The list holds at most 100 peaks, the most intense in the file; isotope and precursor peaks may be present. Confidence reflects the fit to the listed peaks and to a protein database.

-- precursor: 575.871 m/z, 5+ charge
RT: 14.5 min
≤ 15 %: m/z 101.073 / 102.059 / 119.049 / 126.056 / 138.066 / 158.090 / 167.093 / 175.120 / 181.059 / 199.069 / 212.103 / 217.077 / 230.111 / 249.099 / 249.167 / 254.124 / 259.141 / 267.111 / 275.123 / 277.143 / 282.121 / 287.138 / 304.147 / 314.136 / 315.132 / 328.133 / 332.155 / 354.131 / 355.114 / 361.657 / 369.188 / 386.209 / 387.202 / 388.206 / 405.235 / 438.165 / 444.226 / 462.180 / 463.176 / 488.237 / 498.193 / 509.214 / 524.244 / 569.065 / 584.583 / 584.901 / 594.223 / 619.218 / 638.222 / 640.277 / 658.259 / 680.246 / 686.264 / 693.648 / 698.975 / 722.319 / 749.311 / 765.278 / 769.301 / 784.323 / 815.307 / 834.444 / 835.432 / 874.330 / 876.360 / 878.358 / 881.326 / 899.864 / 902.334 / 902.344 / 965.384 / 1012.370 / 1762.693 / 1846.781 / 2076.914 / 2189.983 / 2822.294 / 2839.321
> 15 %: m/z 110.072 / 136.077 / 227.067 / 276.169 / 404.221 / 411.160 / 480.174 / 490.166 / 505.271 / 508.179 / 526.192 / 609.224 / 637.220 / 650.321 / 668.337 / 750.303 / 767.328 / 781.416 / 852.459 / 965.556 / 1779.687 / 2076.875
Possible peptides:
  EDGSHELQSEC[Carbamidomethyl]GHHGHILALYTQTR (confidence 90%)
Molecular formula: C120H183N39O42S
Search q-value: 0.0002
What each peak is: 175.120 y(1) | 276.169 y(2) | 404.221 y(3) | 505.271 y(4) | 668.337 y(5) | 781.416 y(6) | 852.459 y(7) | 965.556 y(8) | 526.192 b(5) | 698.975 b(19) 3+ | 158.090 y(1)-NH3 | 259.141 y(2)-NH3 | 386.209 y(3)-H2O | 387.202 y(3)-NH3 | 488.237 y(4)-NH3 | 650.321 y(5)-H2O | 834.444 y(7)-H2O | 835.432 y(7)-NH3 | 227.067 b(2)-H2O | 508.179 b(5)-H2O | 637.220 b(6)-H2O | 750.303 b(7)-H2O | 878.358 b(8)-H2O | 965.384 b(9)-H2O | 1779.687 b(16)-H2O | 2076.875 b(19)-H2O | 2189.983 b(20)-H2O | 498.193 a(5) | 249.099 int(HE-H2O) | 267.111 int(HE) | 275.123 int(HH) | 282.121 int(GSH) | 411.160 int(GSHE) | 101.073 imm(Q) | 110.072 imm(H) | 136.077 imm(Y) | 388.206 y(3)-NH3 isotope | 638.222 b(6)-H2O isotope

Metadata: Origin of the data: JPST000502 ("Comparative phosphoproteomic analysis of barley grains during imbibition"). Embryos from imbibed half-grains were extracted in 8 M urea, digested with Lys-C and trypsin, and SDB-XC desalted. Phosphopeptides were enriched by HAMMOC titania tips and analysed by LC-MS/MS on a TripleTOF 5600. Sample conditions: organism: Hordeum vulgare; strain: Golden Promise; material: embryo; extract: phosphopeptide enrichment (HAMMOC, titania). The proteins had been digested by trypsin. The spectra were recorded on TripleTOF 5600.